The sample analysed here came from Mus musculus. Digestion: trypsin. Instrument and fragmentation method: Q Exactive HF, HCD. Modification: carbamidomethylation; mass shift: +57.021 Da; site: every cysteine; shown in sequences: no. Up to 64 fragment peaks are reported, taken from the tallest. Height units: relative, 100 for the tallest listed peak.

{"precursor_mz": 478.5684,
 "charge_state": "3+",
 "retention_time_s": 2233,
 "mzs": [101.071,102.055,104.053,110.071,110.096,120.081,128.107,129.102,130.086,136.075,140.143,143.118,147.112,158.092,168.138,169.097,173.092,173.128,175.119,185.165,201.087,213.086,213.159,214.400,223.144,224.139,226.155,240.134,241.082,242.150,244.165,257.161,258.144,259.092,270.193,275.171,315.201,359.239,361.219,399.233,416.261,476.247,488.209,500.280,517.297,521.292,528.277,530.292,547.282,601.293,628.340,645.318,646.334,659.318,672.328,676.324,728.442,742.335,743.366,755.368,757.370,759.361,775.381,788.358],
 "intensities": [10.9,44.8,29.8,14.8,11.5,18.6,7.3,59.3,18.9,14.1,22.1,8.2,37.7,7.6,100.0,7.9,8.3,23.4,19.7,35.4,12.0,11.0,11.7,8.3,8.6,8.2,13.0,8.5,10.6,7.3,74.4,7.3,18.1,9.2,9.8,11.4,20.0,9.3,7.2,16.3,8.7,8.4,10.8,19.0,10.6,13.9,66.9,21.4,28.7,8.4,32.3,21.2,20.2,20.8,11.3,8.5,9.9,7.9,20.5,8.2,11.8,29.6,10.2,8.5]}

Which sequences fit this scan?
RIEEMEEELQK
Confidence: 0.99
Also possible: none close

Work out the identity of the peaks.
101.071 is imm(Q), 102.055 is imm(E), 104.053 is imm(M), 129.102 is y1-H2O, 130.086 is y1-NH3, 147.112 is y1, 257.161 is y2-H2O, 258.144 is y2-NH3, 270.193 is b2, 275.171 is y2, 399.233 is b3, 500.280 is a4, 517.297 is y4, 528.277 is b4, 646.334 is y5, 659.318 is b5, 757.370 is y6-H2O, 775.381 is y6, 788.358 is b6

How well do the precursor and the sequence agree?
Theoretical m/z 478.5695; mass error -2.4 ppm.

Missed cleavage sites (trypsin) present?
Yes, 1; the enzyme did not cut after R1.